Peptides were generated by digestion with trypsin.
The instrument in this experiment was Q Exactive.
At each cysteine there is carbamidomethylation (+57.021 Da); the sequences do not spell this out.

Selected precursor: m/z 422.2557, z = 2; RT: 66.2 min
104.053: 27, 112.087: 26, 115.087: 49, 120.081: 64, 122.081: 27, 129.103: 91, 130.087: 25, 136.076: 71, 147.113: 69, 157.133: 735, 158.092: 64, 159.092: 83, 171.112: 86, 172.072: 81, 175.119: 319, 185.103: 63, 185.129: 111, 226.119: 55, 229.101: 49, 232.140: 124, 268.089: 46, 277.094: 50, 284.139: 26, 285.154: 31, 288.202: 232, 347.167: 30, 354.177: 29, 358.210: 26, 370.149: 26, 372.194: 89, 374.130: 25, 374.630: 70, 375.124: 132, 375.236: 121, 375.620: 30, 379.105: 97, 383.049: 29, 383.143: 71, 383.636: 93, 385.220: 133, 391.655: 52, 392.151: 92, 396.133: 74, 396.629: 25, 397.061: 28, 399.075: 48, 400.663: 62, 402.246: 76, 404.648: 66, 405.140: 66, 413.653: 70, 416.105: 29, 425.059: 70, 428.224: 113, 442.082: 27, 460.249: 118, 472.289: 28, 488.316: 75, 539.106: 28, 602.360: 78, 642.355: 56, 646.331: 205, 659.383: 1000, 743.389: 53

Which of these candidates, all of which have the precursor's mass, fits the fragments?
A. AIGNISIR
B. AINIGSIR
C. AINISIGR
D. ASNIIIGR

AIGNISIR, candidate A. The number of matched b and y ions is 7 for A, 5 for B, 4 for C and 2 for D.

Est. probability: 98%
Annotation: 659.383 [y6], 157.133 [a2], 175.119 [y1], 288.202 [y2], 375.236 [y3], 185.129 [b2], 171.112 [internal IG], 172.072 [internal GN], 602.360 [y5], 488.316 [y4], 158.092 [y1-17], 642.355 [y6-17], 285.154 [internal IGN], 358.210 [y3-17], 112.087 [immonium R-17]